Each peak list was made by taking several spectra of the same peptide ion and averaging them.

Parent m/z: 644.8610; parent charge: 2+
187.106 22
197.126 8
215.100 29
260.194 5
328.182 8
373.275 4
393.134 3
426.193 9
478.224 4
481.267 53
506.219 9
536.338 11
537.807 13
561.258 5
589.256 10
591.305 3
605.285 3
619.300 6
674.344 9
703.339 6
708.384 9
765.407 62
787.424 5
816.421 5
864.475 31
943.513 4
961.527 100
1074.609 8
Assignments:
- 260.194: y2
- 373.275: y3
- 536.338: y4
- 708.384: y6
- 765.407: y7
- 864.475: y8
- 961.527: y9
- 481.267: y9^2
- 1074.609: y10
- 537.807: y10^2
- 215.100: b2
- 328.182: b3
- 943.513: y9-H2O
- 187.106: a2
- 197.126: internal PV
- 393.134: internal GGDY
- 426.193: internal PVGGD
- 589.256: internal PVGGDY
Candidate: DVLPVGGDYLLK (very strong, 99%)
Modified residues: none; Chemical formula: C60H97N13O18; Theoretical neutral mass: 1287.7075 Da; Cleavages seen: 8 of 11

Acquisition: This one is from Zea mays. Fragmentation by CID.